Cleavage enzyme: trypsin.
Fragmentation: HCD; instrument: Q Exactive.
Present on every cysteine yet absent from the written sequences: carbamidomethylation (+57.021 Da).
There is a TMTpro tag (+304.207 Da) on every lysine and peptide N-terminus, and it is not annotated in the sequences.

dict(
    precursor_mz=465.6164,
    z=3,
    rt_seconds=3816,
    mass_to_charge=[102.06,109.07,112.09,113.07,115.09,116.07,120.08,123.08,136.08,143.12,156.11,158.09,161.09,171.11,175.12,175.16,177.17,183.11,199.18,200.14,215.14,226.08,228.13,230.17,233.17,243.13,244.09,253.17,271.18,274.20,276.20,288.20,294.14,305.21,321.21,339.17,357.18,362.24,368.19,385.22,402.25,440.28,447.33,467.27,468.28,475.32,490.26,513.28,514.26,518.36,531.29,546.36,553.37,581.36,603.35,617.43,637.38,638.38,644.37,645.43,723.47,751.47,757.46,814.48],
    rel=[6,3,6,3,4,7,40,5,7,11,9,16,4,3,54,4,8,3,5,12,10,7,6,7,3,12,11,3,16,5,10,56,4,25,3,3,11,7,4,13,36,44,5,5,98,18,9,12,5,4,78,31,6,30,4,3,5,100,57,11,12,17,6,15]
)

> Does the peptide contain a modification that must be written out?
Nope.

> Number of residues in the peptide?
Number of residues: 9.

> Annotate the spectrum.
| m/z | ion |
|---|---|
| 175.12 | y1 +R |
| 288.20 | y2 +L |
| 402.25 | y3 +N |
| 531.29 | y4 +E |
| 644.37 | y5 +L |
| 757.46 | y6 +L |
| 814.48 | y7 +G |
| 468.28 | b1 +Y |
| 581.36 | b2 +L |
| 638.38 | b3 +G |
| 751.47 | b4 +L |
| 158.09 | y1-NH3 |
| 271.18 | y2-NH3 |
| 385.22 | y3-NH3 |
| 513.28 | y4-H2O |
| 514.26 | y4-NH3 |
| 440.28 | a1 |
| 553.37 | a2 |
| 723.47 | a4 |
| 143.12 | internal-LG-CO |
| 171.11 | internal-LG |
| 200.14 | internal-NL-CO |
| 215.14 | internal-LE-CO |
| 226.08 | internal-EN-H2O |
| 228.13 | internal-NL |
| 243.13 | internal-LE |
| 244.09 | internal-EN |
| 339.17 | internal-LEN-H2O |
| 357.18 | internal-LEN |
| 102.06 | immonium E |
| 112.09 | immonium R-NH3 |
| 136.08 | immonium Y |
| 305.21 | whole tag |

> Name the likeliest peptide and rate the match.
1. YLGLLENLR (prob. 99%)

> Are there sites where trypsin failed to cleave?
No site was missed.